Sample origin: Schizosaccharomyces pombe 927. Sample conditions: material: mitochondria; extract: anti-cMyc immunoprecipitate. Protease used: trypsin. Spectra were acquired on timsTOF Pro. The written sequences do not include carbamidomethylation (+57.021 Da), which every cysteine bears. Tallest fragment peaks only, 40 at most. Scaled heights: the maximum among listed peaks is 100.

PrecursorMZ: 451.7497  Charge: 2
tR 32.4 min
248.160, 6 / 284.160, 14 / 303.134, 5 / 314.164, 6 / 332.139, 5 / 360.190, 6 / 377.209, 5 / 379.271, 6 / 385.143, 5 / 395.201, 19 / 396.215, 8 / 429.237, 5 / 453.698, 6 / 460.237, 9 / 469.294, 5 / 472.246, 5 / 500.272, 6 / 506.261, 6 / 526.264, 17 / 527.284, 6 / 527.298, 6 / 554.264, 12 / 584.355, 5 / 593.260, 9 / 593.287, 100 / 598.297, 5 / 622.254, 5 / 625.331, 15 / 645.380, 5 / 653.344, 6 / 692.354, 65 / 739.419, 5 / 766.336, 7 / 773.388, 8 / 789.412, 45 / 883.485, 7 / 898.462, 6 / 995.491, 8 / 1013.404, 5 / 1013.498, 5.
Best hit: IPVSETTR (confidence 99%)
Elemental formula: C38H67N11O14 | Mass error: -2.3 ppm | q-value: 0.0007 | Protein match: Probable methionine--tRNA ligase, cytoplasmic (rar1, Q9UUF2) | Position in protein: 191-198 | Order not fixed by the main ion series: T6-R8
Fragment matches:
248.160, 6 = ? / 284.160, 14 = internal PVS / 303.134, 5 = ? / 314.164, 6 = ? / 332.139, 5 = ? / 360.190, 6 = y3-NH3 / 377.209, 5 = y3 / 379.271, 6 = ? / 385.143, 5 = ? / 395.201, 19 = y7^2 / 396.215, 8 = ? / 429.237, 5 = ? / 453.698, 6 = ? / 460.237, 9 = ? / 469.294, 5 = ? / 472.246, 5 = ? / 500.272, 6 = ? / 506.261, 6 = y4 / 526.264, 17 = ? / 527.284, 6 = ? / 527.298, 6 = ? / 554.264, 12 = ? / 584.355, 5 = ? / 593.260, 9 = ? / 593.287, 100 = y5 / 598.297, 5 = ? / 622.254, 5 = ? / 625.331, 15 = ? / 645.380, 5 = ? / 653.344, 6 = ? / 692.354, 65 = y6 / 739.419, 5 = ? / 766.336, 7 = ? / 773.388, 8 = ? / 789.412, 45 = y7 / 883.485, 7 = ? / 898.462, 6 = ? / 995.491, 8 = ? / 1013.404, 5 = ? / 1013.498, 5 = ?.